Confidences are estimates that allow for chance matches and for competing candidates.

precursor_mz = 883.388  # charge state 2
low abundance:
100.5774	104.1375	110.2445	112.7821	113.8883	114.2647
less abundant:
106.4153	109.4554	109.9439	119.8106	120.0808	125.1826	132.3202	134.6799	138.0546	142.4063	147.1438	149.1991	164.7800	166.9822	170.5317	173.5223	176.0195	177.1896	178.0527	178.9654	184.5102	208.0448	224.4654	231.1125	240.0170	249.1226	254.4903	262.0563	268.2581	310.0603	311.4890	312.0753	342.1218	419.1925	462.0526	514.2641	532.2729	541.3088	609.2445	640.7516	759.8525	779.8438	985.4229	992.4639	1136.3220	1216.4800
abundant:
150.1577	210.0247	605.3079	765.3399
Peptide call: FTTSIC[+57.0215]AGYC[+57.0215]PSM[+15.9949]VR - 0.70; else FTTSIC[+57.0215]AGYC[+57.0215]P[+15.9949]SMVR - 0.15
From protein: Lutropin/choriogonadotropin subunit beta (LHB, P08751)
Residues: 49-63
Species: Equus caballus
Annotated peaks (top candidate): immonium F at 120.0808, b2-H2O+ at 231.1125, b2+ at 249.1226, b4-H2O+ at 419.1925, b5-H2O+ at 532.2729, y5-CH4SO+ at 541.3088, y5+ at 605.3079, y6+ at 765.3399, y8+ at 985.4229, y9-CH4SO+ at 992.4639, y10+ at 1216.4800

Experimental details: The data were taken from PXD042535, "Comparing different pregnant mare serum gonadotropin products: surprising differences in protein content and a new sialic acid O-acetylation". The specimen is from Equus caballus. 50 µg of each product digested by modified FASP (3K MWCO filter, DTT reduction, iodoacetamide alkylation) with trypsin or GluC for 16 h, C18 ZipTip desalting; LC-MS/MS on Q Exactive. The sample: material: pregnant mare serum gonadotropin product; product: company C. The proteins had been digested by trypsin. Acquisition instrument: Q Exactive.